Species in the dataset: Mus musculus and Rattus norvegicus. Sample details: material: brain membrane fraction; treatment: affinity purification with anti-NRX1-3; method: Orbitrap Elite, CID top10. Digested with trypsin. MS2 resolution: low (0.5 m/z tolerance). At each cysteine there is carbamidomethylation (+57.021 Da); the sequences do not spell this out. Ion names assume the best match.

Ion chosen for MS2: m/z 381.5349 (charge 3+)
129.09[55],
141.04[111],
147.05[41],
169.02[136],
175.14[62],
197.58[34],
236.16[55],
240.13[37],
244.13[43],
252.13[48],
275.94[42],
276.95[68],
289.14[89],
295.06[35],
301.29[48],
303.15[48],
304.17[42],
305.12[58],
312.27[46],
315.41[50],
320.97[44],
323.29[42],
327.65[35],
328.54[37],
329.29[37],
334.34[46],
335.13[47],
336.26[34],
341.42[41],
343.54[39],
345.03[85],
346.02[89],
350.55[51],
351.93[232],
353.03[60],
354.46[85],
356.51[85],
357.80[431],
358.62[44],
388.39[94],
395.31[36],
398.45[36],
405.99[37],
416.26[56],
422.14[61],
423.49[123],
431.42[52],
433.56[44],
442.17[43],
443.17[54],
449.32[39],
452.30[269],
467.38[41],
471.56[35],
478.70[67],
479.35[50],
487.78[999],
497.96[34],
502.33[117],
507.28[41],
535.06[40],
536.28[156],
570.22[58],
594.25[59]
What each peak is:
| m/z | ion |
|---|---|
| 141.04 | a2+ |
| 169.02 | b2+ |
| 175.14 | y1+ |
| 240.13 | b3+ |
| 289.14 | y2+ |
| 357.80 | y10+++ |
| 388.39 | y3+ |
| 452.30 | y8++ |
| 487.78 | y9++ |
| 502.33 | y4+ |
| 536.28 | y10++ |
Ranked matches: {"APAGTDKNVNR": 0.99}
Mods: none | Mass error: -1.0 ppm | Matched intensity: 47% | Cleavages seen: 7 of 10 | Observed mass: 1141.583 Da